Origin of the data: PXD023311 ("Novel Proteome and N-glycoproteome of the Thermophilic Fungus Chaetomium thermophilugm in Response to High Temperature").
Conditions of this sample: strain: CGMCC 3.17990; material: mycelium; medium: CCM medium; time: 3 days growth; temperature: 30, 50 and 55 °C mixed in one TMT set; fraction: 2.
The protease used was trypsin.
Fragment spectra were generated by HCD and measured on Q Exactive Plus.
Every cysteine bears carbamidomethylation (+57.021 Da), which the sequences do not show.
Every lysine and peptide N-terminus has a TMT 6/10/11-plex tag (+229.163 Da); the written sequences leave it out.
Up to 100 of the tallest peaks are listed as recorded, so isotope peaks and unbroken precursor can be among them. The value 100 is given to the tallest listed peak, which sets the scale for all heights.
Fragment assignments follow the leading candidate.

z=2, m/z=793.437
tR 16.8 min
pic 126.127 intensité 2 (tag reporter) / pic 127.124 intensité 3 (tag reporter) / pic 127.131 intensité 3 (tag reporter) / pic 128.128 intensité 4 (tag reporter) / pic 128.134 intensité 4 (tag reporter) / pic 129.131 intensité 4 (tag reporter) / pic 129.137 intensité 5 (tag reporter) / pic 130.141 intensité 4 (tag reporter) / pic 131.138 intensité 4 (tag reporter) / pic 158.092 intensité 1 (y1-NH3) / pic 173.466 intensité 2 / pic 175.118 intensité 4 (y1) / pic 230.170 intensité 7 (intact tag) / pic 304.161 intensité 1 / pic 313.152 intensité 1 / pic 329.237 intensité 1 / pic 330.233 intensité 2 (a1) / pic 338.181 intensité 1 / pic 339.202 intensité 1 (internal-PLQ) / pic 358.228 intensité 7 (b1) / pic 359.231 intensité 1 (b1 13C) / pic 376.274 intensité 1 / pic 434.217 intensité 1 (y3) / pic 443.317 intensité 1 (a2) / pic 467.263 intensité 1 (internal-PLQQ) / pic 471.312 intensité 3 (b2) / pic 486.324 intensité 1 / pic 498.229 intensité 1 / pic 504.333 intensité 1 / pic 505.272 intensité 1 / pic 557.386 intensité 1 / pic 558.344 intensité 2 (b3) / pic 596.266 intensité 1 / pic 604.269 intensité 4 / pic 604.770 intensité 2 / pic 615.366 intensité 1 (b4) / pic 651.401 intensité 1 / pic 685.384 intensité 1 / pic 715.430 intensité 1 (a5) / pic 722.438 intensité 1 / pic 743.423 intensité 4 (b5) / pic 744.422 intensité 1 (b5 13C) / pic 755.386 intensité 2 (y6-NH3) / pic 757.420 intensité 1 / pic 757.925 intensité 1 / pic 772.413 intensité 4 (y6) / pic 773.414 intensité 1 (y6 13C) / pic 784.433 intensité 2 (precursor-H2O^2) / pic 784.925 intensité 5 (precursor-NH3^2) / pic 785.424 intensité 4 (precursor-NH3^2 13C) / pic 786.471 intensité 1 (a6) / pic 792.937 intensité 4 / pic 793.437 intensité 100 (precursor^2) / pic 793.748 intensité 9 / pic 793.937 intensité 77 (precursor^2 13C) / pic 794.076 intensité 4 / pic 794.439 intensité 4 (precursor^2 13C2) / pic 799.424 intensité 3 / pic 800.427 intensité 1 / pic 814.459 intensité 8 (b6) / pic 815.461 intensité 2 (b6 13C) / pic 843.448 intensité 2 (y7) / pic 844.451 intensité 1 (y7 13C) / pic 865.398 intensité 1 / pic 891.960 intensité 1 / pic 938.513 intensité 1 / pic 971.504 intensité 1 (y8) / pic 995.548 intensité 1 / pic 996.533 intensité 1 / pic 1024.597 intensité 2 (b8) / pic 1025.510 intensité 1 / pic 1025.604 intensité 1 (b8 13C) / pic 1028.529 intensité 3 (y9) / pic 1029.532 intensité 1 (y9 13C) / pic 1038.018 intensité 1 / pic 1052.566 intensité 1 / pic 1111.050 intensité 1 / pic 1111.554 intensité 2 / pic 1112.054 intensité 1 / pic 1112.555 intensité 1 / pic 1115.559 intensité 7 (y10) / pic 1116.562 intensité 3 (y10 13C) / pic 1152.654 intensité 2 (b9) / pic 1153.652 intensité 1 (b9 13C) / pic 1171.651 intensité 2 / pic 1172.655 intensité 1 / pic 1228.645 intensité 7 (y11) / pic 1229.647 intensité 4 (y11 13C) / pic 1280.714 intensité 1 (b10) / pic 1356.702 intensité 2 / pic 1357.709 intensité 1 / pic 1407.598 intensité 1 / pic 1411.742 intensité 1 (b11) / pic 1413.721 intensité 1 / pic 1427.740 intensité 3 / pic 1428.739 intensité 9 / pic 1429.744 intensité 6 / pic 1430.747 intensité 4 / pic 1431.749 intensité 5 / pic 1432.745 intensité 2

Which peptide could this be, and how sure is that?
1) QLSGQAPLQQMR	0.99

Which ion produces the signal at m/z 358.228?
m/z 358.228 is labelled b1, which refers to the first residue (Q), charge 1+.

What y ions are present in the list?
y1, y3, y6, y7, y8, y9, y10 and y11.

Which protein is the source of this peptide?
Putative calcium ion binding protein (CTHT_0015240, G0S1Y0, Chaetomium thermophilum), residues 258 to 269.

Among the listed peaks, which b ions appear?
b1, b2, b3, b4, b5, b6, b8, b9, b10 and b11.